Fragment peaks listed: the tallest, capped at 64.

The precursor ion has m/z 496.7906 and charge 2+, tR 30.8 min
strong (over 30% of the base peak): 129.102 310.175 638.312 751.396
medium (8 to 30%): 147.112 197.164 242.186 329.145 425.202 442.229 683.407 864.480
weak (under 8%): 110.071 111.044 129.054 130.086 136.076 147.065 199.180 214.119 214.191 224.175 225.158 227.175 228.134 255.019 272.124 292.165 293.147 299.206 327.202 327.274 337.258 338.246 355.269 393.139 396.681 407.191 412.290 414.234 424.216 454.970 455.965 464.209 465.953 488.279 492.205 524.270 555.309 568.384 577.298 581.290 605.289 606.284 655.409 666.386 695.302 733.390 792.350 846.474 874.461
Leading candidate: KIIGGVDYK 99%
Calculated monoisotopic mass: 991.5702 Da
Precursor error: -3.6 ppm
Species: Homo sapiens
Observed mass: 991.567 Da
Fragment ions: 129.102 y1-18, 751.396 y7, 310.175 y2, 638.312 y6, 864.480 y8, 683.407 b7, 147.112 y1, 425.202 y3, 329.145 GGVD internal, 242.186 b2, 136.076 Y immonium, 130.086 y1-17, 355.269 b3, 292.165 y2-18, 225.158 b2-17, 224.175 b2-18, 488.279 prec-17^2, 581.290 y5, 337.258 b3-18, 327.202 IGGV internal, 327.274 a3, 199.180 II-28 internal, 733.390 y7-18, 214.191 a2, 666.386 b7-17, 846.474 b8, 568.384 b6, 655.409 a7, 407.191 y3-18, 272.124 GVD internal, 524.270 y4, 338.246 b3-17, 228.134 IGG internal, 227.175 II internal, 412.290 b4, 214.119 GGV internal, 293.147 y2-17

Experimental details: The sample was sourced from Homo sapiens. The proteins underwent trypsin digestion. Tandem mass spectra were obtained by HCD.